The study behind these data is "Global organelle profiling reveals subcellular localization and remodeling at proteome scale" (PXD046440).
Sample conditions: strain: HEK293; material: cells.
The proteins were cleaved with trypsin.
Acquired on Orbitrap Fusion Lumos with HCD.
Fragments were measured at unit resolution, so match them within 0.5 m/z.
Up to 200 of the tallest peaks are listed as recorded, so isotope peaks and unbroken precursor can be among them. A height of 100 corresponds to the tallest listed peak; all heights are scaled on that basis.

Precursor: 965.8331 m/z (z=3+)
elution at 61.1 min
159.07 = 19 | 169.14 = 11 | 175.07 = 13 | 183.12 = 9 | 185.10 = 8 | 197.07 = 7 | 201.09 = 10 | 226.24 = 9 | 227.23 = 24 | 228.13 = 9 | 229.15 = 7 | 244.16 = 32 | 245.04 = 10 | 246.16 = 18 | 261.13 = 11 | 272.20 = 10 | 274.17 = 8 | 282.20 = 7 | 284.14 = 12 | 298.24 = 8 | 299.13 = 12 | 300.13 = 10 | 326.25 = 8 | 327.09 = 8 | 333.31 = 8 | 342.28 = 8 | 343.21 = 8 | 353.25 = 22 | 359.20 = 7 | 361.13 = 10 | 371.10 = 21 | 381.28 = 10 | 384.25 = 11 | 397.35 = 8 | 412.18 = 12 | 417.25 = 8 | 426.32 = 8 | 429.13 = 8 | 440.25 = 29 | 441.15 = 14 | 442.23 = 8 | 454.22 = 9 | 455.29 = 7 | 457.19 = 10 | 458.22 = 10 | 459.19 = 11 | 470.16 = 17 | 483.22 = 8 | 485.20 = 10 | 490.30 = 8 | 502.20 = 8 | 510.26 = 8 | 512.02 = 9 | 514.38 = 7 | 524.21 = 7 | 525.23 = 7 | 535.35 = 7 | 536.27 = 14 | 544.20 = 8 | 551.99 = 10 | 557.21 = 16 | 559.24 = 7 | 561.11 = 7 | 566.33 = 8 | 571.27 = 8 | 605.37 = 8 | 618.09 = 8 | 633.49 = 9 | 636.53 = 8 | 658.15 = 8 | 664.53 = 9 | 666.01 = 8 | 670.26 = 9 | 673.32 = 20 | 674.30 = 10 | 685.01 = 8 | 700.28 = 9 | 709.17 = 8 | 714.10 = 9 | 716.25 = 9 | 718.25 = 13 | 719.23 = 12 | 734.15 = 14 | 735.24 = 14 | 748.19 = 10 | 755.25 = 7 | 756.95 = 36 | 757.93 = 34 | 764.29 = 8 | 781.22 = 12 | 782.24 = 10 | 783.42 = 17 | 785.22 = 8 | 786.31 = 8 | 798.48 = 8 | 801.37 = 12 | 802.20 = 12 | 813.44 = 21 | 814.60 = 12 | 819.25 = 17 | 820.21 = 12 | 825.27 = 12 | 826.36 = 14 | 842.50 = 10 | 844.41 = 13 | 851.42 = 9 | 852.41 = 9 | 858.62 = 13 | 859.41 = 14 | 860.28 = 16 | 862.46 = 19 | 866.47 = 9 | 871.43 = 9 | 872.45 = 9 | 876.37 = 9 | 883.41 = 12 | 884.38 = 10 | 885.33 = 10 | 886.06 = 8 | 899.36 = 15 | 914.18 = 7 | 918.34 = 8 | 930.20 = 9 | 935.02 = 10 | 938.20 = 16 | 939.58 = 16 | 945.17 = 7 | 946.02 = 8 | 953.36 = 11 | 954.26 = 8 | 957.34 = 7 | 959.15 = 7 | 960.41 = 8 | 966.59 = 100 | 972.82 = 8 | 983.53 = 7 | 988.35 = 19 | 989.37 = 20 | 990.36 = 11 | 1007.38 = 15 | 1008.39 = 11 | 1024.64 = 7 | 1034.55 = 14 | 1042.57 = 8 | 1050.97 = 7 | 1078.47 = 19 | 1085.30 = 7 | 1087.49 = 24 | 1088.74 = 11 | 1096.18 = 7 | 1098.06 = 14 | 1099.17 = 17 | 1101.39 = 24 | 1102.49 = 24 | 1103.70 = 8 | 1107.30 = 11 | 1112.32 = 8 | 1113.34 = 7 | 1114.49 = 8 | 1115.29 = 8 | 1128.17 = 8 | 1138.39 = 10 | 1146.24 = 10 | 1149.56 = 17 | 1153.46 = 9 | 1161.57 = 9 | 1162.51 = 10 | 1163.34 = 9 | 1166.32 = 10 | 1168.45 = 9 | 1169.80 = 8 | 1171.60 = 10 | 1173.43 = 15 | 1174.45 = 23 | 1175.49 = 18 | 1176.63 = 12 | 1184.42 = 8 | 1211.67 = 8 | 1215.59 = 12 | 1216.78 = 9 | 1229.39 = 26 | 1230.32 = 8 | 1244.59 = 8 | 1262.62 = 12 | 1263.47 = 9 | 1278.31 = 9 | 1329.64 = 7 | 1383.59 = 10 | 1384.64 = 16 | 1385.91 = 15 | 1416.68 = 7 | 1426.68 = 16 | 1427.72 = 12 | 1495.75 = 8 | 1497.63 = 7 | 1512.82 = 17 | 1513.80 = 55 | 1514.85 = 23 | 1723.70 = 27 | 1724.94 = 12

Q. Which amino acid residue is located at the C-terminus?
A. R = arginine.

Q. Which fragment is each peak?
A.
m/z 159.07: imm. W
m/z 175.07: y1
m/z 244.16: b2
m/z 274.17: y2
m/z 440.25: b4
m/z 536.27: y4
m/z 673.32: y5
m/z 674.30: y5 M+1
m/z 700.28: b6
m/z 756.95: y12++
m/z 813.44: b7 or y13++
m/z 859.41: y6
m/z 862.46: y14++
m/z 988.35: y7
m/z 1101.39: y8
m/z 1112.32: b19++
m/z 1278.31: y21++
m/z 1383.59: b12
m/z 1512.82: y12

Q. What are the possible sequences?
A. KDPVPYIC(+57.02)AEPLPSNILEWHYVVR, near certain

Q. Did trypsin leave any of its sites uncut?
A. 1; cleavage was missed after K1.

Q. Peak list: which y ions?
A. y1, y2, y4, y5, y6, y7, y8, y12, y14 and y21.